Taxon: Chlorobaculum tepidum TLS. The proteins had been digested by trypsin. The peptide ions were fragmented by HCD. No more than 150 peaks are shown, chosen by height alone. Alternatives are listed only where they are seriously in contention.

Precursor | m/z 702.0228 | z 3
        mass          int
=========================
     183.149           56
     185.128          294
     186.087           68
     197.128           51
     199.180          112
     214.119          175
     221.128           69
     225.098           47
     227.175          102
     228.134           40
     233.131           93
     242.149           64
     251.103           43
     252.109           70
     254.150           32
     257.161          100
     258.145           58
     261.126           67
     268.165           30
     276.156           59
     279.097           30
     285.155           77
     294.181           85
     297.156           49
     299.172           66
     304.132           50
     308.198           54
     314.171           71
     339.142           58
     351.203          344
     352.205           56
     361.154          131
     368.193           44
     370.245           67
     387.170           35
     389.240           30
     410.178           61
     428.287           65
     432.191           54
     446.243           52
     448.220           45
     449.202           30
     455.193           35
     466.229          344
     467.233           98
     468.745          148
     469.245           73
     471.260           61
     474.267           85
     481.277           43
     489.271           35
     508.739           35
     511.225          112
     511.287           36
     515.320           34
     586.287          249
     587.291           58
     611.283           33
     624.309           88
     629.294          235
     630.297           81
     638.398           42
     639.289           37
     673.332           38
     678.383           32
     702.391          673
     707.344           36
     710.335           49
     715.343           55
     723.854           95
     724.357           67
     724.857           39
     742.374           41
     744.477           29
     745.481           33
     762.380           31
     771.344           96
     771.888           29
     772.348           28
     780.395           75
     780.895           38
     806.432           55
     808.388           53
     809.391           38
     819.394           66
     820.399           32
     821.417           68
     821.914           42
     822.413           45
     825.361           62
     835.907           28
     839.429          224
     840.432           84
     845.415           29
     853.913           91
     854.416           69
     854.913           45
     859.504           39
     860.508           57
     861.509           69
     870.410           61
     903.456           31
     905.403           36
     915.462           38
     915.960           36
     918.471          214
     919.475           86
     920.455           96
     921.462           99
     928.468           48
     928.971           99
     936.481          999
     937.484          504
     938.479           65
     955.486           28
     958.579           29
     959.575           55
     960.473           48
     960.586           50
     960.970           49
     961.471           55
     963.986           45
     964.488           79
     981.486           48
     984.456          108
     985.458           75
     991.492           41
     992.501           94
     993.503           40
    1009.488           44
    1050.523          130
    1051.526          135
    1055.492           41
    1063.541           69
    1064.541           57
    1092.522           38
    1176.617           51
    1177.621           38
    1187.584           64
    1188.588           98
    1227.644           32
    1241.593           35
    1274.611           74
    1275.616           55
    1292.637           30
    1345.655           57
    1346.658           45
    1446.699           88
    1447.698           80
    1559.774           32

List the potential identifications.
LAGGVM(ox)ITASHNPPIYN(deam)GFK (99%)

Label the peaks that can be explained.
185.128: b2, 186.087: int AGG, 214.119: int GGV, 225.098: int SH, 233.131: int M(ox)I-CO, 242.149: b3, 251.103: int YN(deam)-CO, 252.109: int HN, 261.126: int M(ox)I, 279.097: int YN(deam), 285.155: int AGGV, 294.181: y2, 299.172: b4, 304.132: int GVM(ox), 308.198: int PPI, 339.142: int SHN, 351.203: y3, 352.205: y3 M+1, 361.154: int GGVM(ox), 410.178: int ASHN, 448.220: y4-H2O, 449.202: y4-NH3, 466.229: y4, 467.233: y4 M+1, 468.745: y8++, 469.245: y8++ M+1, 471.260: int PPIY, 481.277: b6-CH4SO, 586.287: int PPIYN(deam), 587.291: int PPIYN(deam) M+1, 624.309: b13-H2O++, 629.294: y5, 630.297: y5 M+1, 673.332: y12++, 715.343: y13-NH3++, 723.854: y13++, 724.357: y13++ M+1, 724.857: y13++ M+2, 742.374: y6, 771.888: y14-NH3++, 780.395: y14++, 780.895: y14++ M+1, 821.914: y15-CH4SO++, 822.413: y15-CH4SO++ M+1, 839.429: y7, 840.432: y7 M+1, 853.913: y15++, 854.416: y15++ M+1, 854.913: y15++ M+2, 903.456: y16++, 928.468: y18-CH4SO++, 928.971: y18-CH4SO++ M+1, 936.481: y8, 937.484: y8 M+1, 960.473: y18++, 960.970: y18++ M+1, 961.471: y18++ M+2, 1050.523: y9, 1051.526: y9 M+1, 1187.584: y10, 1274.611: y11, 1275.616: y11 M+1, 1345.655: y12, 1346.658: y12 M+1, 1446.699: y13, 1447.698: y13 M+1, 1559.774: y14